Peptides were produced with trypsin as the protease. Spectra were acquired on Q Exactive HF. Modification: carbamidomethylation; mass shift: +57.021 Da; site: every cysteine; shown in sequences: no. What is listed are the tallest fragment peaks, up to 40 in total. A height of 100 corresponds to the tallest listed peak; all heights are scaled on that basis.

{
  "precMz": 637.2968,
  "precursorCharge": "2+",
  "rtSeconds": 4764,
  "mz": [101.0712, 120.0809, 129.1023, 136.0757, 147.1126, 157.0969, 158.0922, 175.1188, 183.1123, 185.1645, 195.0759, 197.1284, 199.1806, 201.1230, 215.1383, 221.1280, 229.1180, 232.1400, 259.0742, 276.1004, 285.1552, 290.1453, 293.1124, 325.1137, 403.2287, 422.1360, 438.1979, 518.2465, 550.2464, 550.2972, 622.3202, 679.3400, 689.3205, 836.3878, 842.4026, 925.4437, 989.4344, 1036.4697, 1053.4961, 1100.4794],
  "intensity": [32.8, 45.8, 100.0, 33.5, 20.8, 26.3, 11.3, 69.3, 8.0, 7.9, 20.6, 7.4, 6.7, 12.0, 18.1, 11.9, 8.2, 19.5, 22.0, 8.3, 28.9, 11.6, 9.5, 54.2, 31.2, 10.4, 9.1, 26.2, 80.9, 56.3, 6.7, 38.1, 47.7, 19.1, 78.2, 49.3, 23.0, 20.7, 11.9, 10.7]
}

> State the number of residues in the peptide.
Residue count: 10.

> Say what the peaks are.
y(1) +R	175.1188
y(2) +D	290.1453
y(3) +L	403.2287
y(4) +F	550.2972
y(5) +E	679.3400
y(6) +Y	842.4026
y(7) +M(ox)	989.4344
b(2) +GV	157.0969
b(3) +Q	285.1552
y(1)-17	158.0922
y(7)-64	925.4437
y(8)-64	1053.4961
y(8)-17	1100.4794
y(8)-18^2+	550.2464
a(2)	129.1023
LD-28 internal	201.1230
LD internal	229.1180
QM(ox) internal	276.1004
YE internal	293.1124
imm. Q	101.0712
imm. F	120.0809
imm. Y	136.0757

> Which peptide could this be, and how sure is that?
{"GVQM(ox)YEFLDR": "99%"}